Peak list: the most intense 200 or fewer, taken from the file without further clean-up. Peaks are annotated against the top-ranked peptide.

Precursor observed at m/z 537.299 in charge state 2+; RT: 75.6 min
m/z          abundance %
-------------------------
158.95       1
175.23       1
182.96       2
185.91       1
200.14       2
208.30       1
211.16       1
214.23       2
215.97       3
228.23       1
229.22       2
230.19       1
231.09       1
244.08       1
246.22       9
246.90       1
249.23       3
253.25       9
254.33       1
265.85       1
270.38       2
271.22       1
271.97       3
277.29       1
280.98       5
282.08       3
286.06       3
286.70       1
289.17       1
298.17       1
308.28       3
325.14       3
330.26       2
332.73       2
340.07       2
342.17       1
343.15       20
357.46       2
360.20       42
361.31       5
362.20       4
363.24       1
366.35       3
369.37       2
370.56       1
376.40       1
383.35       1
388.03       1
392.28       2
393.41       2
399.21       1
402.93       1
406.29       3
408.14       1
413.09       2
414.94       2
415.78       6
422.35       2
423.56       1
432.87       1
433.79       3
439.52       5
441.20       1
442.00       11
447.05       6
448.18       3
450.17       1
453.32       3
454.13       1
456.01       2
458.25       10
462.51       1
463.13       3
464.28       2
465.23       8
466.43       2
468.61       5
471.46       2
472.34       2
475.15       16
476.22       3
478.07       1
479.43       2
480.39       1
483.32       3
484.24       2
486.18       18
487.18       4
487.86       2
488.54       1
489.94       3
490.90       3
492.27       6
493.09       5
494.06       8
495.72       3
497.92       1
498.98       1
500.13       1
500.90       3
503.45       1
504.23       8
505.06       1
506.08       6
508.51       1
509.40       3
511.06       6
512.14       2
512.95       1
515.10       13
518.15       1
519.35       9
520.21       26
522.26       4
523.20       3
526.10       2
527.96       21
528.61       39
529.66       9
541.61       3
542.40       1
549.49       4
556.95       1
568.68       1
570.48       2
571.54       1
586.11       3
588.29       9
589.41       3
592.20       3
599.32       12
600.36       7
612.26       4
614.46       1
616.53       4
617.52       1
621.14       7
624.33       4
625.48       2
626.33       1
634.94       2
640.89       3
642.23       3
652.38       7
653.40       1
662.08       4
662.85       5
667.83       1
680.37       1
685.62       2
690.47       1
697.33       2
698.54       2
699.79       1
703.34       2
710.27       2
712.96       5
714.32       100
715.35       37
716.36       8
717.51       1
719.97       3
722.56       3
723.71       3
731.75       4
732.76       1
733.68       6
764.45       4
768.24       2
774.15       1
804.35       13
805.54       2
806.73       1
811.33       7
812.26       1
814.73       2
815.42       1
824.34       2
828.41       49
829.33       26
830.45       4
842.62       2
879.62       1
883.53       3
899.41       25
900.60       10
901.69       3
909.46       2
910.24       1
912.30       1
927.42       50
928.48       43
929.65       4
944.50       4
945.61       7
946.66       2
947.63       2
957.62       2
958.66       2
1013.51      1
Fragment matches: none made
Top candidate: unassigned
Neutral mass: 1072.583 Da

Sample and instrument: The study characterises the proteome of decellularized normal human breast tissue extracellular matrix and the tissue matrix gel hydrogel derived from it, to check that the hydrogel preserves native matrix proteins, especially collagens. Breast tissue from two mastectomy patients was decellularized, freeze-dried and analysed by LC-MS/MS. These runs cover the decellularized matrix samples. Recorded for this sample: organism: Homo sapiens; material: decellularized breast tissue extracellular matrix; method: nanoLC-MS/MS, LTQ-Orbitrap Elite. The peptides come from proteins digested with trypsin. Dissociation method: CID. Expect fragment mass errors of up to 0.5 m/z.